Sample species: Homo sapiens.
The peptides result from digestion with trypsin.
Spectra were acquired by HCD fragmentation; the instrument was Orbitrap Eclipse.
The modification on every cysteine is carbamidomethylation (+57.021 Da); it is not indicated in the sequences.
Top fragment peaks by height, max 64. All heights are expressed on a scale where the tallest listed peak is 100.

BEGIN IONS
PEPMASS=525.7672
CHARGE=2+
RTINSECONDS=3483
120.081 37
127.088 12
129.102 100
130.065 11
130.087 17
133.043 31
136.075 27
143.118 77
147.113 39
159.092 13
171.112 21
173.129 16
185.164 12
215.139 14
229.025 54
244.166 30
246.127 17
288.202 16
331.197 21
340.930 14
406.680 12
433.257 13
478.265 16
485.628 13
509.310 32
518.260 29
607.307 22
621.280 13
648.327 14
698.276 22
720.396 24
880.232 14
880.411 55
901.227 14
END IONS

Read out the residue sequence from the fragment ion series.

Precursor (2+) at m/z 525.7672: neutral mass 1049.520 Da.

Here is the y series, read from the C-terminus and starting from water plus a proton (19.018):
y1 147.113: +128.095 = K
y2 244.166: +97.053 = P
y3 331.197: +87.031 = S
y4 478.265: +147.068 = F
y5 607.307: +129.042 = E
y6 720.396: +113.089 = L/I
y7 880.411: +160.015 = C(+57.02)
Gap from the last y ion to MH+: 170.12 = maybe A + V, or G + L/I; order not shown

What the steps support is (170.12 Da)CLEFSPK; they leave the rest open. L = Leu or Ile.

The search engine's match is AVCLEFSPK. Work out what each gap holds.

170.12 Da is AV, whose residues add up to 170.106.
Calculated mass 1049.522 Da; observed 1049.520 Da.

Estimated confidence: almost certain
Matched peaks: 147.113 is y1, 244.166 is y2, 331.197 is y3, 478.265 is y4, 607.307 is y5, 720.396 is y6, 880.411 is y7, 171.112 is b2, 129.102 is y1-H2O, 130.087 is y1-NH3, 143.118 is a2, 120.081 is Imm-F, 133.043 is Imm-C(cam)